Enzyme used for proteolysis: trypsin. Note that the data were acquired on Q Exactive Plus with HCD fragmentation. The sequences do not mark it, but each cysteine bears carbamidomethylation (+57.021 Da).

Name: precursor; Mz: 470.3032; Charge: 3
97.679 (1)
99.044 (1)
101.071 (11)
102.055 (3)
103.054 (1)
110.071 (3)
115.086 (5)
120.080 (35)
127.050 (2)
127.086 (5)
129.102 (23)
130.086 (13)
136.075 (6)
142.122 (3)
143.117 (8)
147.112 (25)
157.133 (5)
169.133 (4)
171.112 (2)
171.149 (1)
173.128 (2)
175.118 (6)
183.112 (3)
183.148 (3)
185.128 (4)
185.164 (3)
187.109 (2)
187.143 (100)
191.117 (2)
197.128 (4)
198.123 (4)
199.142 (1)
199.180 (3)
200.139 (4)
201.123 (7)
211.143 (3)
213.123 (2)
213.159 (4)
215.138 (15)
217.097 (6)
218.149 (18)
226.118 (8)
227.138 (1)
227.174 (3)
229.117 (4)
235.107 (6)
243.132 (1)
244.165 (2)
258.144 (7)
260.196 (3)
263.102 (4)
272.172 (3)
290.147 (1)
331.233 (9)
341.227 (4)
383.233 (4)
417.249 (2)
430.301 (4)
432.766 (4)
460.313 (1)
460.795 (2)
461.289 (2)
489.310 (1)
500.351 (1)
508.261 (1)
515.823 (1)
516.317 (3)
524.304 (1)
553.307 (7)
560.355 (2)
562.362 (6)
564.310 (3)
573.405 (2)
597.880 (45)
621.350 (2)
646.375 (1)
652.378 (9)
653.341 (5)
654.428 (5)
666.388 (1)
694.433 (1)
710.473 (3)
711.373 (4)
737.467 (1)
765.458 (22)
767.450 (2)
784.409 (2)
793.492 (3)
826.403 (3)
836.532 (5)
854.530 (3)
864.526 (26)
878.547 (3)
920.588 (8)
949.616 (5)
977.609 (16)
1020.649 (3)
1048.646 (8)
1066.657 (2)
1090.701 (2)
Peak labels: {"147.112": "y1", "218.149": "y2", "331.233": "y3", "430.301": "y4", "854.530": "y8", "562.362": "y10^2", "597.880": "y11^2", "654.428": "y12^2", "215.138": "b2", "129.102": "y1-H2O", "130.086": "y1-NH3", "200.139": "y2-H2O", "201.123": "y2-NH3", "197.128": "b2-H2O", "187.143": "a2", "157.133": "internal LA-CO", "185.128": "internal LA", "185.164": "internal VI-CO", "213.159": "internal VI", "341.227": "internal ALR", "524.304": "internal PDVIV"}
Assignment: TLALRPDVIVLAK (very strong)
Modified residues: none
Chemical formula: C65H117N17O17
Precursor error: +4.6 ppm
Cleavages seen: 8 of 12
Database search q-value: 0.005